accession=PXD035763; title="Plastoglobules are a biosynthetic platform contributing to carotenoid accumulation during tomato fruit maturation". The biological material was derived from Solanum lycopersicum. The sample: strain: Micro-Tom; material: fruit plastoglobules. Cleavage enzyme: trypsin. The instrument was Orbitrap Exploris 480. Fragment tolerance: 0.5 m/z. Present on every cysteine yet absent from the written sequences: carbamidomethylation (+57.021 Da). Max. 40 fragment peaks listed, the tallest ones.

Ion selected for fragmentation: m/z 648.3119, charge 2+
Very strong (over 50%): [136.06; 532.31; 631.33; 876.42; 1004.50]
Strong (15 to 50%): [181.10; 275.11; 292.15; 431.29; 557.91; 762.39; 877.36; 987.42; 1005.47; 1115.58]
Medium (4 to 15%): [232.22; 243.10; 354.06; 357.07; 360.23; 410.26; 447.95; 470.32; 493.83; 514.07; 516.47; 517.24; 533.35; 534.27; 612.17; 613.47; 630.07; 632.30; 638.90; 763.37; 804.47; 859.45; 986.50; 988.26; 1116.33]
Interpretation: YQQNMVTAQGR
Confidence: 99%
Modified residues: none | Formula: C53H86N18O18S | Precursor error: +0.3 ppm | Explained intensity: 67% | Bonds covered: 8 of 10 | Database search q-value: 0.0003 | Precursor neutral mass: 1294.609 Da | Order taken from the database: Y1-Q2, G10-R11
Fragment annotation:
232.22  y2
360.23  y3
431.29  y4
532.31  y5
631.33  y6
762.39  y7
876.42  y8
1004.50  y9
292.15  b2
534.27  b4
859.45  y8-NH3
986.50  y9-H2O
493.83  y9-H2O++
1115.58  y10-NH3
557.91  y10-H2O++
275.11  b2-NH3
517.24  b4-NH3
533.35  y5 isotope
632.30  y6 isotope
763.37  y7 isotope
877.36  y8 isotope
1005.47  y9 isotope